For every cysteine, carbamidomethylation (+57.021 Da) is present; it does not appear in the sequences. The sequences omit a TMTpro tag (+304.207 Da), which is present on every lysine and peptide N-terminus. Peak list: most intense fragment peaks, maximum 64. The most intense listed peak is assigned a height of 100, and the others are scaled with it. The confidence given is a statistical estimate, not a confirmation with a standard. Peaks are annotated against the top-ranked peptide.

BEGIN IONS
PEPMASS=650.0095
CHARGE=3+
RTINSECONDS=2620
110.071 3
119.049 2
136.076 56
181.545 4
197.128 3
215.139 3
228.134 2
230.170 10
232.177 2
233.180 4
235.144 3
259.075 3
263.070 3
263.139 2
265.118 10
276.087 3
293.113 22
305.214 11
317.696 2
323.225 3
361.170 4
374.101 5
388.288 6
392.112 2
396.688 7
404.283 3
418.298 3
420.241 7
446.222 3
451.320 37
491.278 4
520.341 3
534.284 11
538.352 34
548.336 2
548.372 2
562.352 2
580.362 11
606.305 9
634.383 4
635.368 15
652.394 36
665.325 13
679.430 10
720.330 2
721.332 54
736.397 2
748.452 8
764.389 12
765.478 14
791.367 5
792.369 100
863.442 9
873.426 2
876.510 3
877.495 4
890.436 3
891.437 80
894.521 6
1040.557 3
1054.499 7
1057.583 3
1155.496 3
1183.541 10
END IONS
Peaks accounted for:
ion	m/z
y1 +K	451.320
y2 +S	538.352
y3 +N	652.394
y4 +L	765.478
y5 +E	894.521
y6 +Y	1057.583
b1 +D	420.241
b2 +A	491.278
b3 +D	606.305
b4 +D	721.332
b5 +A	792.369
b6 +V	891.437
b7 +Y	1054.499
b8 +E	1183.541
y2-18	520.341
y3-18	634.383
y3-17	635.368
y3-18^2	317.696
y4-17	748.452
y5-18	876.510
y5-17	877.495
y6-17	1040.557
b6-18	873.426
a6	863.442
internal LN	228.134
internal VY-28	235.144
internal VY	263.139
internal YE-28	265.118
internal YE	293.113
immonium Y	136.076
tag ion	305.214
Sequence: DADDAVYELNSK
Confidence: 99%
Formula: C72[13C]14H136N16[15N]4O30
Precursor error: -0.8 ppm
Matched intensity: 78%
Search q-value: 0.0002
From protein: Serine/arginine-rich splicing factor 6 (Srsf6, Q3TWW8)
Location: 47-58
Species: Mus musculus
Observed mass: 1947.007 Da
Residues the ladder does not order: none

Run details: The sample was taken from Mus musculus. The study compares seven quantitative proteomics strategies (label-free DDA, BoxCar, DIA, and several TMTpro methods including MS2, SPS-MS3, real-time search and complementary ion quantification) on cerebellum from wild type and Fmr1 knockout mice, a model of Fragile X Syndrome. Four biological replicates per genotype, each pooled from three mice, were prepared. In TMT runs all samples of both genotypes are multiplexed in one run. Sample conditions: material: cerebellum; tmt mix: wild type and Fmr1 knockout. The peptides come from proteins digested with trypsin. Instrument: Orbitrap Eclipse, HCD.